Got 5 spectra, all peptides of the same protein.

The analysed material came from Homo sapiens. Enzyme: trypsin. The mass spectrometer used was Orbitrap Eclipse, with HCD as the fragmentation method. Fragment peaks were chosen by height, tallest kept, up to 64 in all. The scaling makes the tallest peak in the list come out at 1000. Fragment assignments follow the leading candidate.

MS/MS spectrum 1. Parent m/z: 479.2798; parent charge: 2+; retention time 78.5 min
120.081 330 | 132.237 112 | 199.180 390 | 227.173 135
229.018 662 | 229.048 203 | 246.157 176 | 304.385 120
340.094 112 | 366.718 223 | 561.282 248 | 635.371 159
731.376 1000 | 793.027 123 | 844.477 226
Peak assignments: 199.180 a2 | 227.173 b2 | 246.157 y2 | 561.282 y4 | 731.376 y6 | 844.477 y7
Candidate peptides:
1. LLGLWEAR (prob. 0.98)

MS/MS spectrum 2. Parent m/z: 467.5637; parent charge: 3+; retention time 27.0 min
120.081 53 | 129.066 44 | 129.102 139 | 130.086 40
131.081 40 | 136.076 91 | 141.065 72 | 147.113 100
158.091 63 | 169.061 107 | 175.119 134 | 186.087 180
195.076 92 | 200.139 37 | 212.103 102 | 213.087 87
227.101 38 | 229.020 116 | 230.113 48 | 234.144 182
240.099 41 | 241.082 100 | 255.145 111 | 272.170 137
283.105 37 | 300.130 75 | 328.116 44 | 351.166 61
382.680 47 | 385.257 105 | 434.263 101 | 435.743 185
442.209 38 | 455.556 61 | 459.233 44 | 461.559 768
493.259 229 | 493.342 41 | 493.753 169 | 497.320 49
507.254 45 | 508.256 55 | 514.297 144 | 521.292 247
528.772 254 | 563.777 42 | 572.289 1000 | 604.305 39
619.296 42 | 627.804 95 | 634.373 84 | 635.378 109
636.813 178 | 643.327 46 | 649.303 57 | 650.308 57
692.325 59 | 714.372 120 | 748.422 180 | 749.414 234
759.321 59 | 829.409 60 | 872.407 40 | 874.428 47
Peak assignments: 158.091 y1-NH3 | 175.119 y1 | 230.113 a2 | 240.099 b2-H2O | 241.082 b2-NH3 | 255.145 y2-NH3 | 272.170 y2 | 328.116 b3-NH3 | 385.257 y3 | 435.743 y7++ | 461.559 precursor-H2O+++ | 493.259 y8++ | 514.297 y4 | 528.772 y9++ | 563.777 y10-NH3++ | 572.289 y10++ | 627.804 y11-H2O++ | 636.813 y11++ | 714.372 y6
Candidate peptides:
1. QESADRAEELPR (prob. 0.99)

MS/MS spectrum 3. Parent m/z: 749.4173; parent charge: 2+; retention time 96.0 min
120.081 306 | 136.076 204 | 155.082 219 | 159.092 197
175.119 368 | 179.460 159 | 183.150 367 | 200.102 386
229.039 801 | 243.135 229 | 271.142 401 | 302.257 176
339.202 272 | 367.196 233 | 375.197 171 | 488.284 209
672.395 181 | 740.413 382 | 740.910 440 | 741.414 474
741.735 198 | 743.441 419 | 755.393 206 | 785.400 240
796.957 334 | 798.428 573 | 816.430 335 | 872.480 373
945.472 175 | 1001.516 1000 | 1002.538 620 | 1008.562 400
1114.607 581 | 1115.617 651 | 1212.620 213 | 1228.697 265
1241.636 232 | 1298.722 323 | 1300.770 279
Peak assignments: 175.119 y1 | 200.102 b2 | 243.135 internal-LE | 271.142 b3 | 367.196 b4-NH3 | 375.197 y3 | 488.284 y4 | 672.395 y6 | 740.413 precursor-H2O++ | 740.910 precursor-NH3++ | 741.414 precursor-NH3++ isotope | 743.441 y7 | 755.393 b7 | 872.480 y8 | 1001.516 y9 | 1114.607 y10 | 1115.617 y10 isotope | 1298.722 y12
Candidate peptides:
1. QAALLEEAALLAER (prob. 0.99)

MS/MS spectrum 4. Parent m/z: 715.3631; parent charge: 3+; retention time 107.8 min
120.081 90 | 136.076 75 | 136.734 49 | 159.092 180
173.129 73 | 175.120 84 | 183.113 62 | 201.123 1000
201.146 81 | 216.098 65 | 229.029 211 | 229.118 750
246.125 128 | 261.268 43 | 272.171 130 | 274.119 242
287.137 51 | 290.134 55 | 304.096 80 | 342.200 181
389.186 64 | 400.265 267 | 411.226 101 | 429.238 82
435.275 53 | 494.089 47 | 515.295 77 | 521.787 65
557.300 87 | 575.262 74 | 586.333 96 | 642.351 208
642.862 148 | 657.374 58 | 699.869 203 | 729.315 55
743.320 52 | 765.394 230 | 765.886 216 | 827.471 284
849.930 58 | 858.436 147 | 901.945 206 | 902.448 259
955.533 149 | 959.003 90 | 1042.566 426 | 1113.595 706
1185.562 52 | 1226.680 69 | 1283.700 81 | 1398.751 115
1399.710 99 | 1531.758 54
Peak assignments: 159.092 Imm-W | 175.120 y1 | 201.123 a2 | 216.098 internal-SQ | 229.118 b2 | 246.125 internal-SW-CO | 272.171 y2 | 274.119 internal-SW | 287.137 internal-ASQ | 304.096 internal-MDG | 342.200 b3 | 400.265 y3 | 411.226 b4-H2O | 429.238 b4 | 515.295 y4 | 521.787 y10++ | 557.300 y11++ | 586.333 y5 | 642.351 y13++ | 657.374 y6 | 699.869 y14++ | 765.394 y15++ | 827.471 y8 | 849.930 y16-NH3++ | 858.436 y16++ | 901.945 y17++ | 902.448 y17++ isotope | 955.533 y9 | 1042.566 y10 | 1113.595 y11 | 1226.680 y12 | 1283.700 y13 | 1398.751 y14
Candidate peptides:
1. DLLSWMDGIASQIGAADKPR (prob. 0.99)

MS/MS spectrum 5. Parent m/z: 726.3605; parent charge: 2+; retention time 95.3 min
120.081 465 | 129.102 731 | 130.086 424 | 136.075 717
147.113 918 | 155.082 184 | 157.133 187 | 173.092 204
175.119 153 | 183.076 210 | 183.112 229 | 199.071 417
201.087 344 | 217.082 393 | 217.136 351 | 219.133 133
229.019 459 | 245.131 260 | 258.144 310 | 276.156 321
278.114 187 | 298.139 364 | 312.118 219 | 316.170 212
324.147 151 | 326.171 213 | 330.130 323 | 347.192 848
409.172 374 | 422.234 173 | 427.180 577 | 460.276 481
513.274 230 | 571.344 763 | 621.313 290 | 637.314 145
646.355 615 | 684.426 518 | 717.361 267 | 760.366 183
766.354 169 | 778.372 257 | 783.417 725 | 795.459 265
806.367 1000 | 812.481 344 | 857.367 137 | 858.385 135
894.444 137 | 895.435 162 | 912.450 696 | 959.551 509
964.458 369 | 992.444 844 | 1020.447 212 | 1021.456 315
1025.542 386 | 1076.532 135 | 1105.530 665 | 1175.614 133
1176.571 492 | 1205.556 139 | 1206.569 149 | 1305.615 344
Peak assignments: 129.102 y1-H2O | 130.086 y1-NH3 | 147.113 y1 | 173.092 internal-AE-CO | 183.076 internal-AE-H2O | 183.112 a2 | 199.071 internal-SE-H2O | 201.087 internal-AE | 217.082 internal-SE | 258.144 y2-H2O | 276.156 y2 | 298.139 b3 | 324.147 internal-HW | 347.192 y3 | 409.172 b4-H2O | 427.180 b4 | 460.276 y4 | 513.274 y8++ | 621.313 y10++ | 646.355 y5 | 717.361 precursor-H2O++ | 778.372 a7 | 783.417 y6 | 806.367 b7 | 894.444 y7-H2O | 895.435 y7-NH3 | 912.450 y7 | 964.458 a8 | 992.444 b8 | 1025.542 y8 | 1105.530 b9 | 1176.571 b10 | 1305.615 b11
Candidate peptides:
1. [-17.0265]-QVSELEHWIAEK (prob. 0.99)

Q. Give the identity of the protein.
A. Spectrin beta chain, non-erythrocytic 4 (SPTBN4, Q9H254).